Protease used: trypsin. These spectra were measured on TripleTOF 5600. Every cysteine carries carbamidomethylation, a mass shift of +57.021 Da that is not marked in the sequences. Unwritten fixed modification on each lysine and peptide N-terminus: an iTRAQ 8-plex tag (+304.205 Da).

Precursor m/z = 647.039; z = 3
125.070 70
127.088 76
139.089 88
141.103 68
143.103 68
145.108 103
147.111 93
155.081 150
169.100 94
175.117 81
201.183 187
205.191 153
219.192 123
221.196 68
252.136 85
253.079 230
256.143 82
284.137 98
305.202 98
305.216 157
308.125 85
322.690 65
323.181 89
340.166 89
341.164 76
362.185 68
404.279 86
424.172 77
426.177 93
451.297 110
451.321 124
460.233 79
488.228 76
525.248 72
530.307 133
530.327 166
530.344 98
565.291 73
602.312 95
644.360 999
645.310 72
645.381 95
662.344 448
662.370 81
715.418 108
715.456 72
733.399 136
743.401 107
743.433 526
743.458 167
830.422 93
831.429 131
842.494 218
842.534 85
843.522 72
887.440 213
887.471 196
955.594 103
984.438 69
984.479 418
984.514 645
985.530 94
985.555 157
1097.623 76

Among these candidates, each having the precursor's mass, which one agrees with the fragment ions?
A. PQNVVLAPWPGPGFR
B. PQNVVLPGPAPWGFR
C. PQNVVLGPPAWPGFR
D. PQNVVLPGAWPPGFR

Choose B, PQNVVLPGPAPWGFR. b and y ions matched in the spectrum: 7 for A, 11 for B, 9 for C and 9 for D.

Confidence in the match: highly likely
Fragment annotation:
b3: 644.360
y9: 984.514
b4: 743.433
y5: 662.344
b5: 842.494
y8: 887.440
b2: 530.327
b6: 955.594
y7: 830.422
y1: 175.117
internal PWGF: 488.228
y4: 565.291
y5-NH3: 645.310
y3-NH3: 362.185